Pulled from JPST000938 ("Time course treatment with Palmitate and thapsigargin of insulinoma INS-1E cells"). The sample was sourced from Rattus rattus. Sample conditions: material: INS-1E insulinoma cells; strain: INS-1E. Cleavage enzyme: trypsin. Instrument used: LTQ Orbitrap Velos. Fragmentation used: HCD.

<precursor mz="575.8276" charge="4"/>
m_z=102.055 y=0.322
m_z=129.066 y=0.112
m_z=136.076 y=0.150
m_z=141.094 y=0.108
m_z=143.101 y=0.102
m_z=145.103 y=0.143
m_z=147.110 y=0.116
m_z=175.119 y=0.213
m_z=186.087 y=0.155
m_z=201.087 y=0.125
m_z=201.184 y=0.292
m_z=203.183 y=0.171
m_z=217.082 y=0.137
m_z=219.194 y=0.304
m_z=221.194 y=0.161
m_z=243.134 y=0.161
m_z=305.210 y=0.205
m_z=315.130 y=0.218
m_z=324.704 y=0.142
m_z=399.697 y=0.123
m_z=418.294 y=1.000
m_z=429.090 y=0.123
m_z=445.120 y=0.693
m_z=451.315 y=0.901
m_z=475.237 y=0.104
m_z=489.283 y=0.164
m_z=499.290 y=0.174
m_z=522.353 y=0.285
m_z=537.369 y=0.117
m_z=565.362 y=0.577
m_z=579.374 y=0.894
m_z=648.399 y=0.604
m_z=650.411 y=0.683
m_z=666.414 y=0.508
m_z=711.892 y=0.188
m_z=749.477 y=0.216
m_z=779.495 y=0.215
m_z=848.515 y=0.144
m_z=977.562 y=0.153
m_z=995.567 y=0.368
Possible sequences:
#1 [+304.2054]-LFTLSELENAEVAGAK[+304.2054] (prob. 0.99)
PTMs: an iTRAQ 8-plex tag on the N-terminus and an iTRAQ 8-plex tag on K16 | Calculated monoisotopic mass: 2299.2885 Da | Error: -3.1 ppm | Share of listed intensity explained: 70% | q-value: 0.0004 | From protein: non-specific serine/threonine protein kinase (Cdc42bpg, D3Z837) | Order taken from the database: S5-E6, L7-E11
What each peak is:
* 451.315 = y(1)
* 522.353 = y(2)
* 579.374 = y(3)
* 650.411 = y(4)
* 749.477 = y(5)
* 418.294 = b(1)
* 565.362 = b(2)
* 666.414 = b(3)
* 779.495 = b(4)
* 995.567 = b(6)
* 648.399 = b(3)-H2O
* 848.515 = b(5)-H2O
* 977.562 = b(6)-H2O
* 537.369 = a(2)
* 129.066 = AG internal
* 186.087 = NA internal
* 201.087 = AE internal
* 217.082 = SE internal
* 243.134 = EL internal
* 315.130 = ENA internal
* 102.055 = imm(E)
* 305.210 = cleaved tag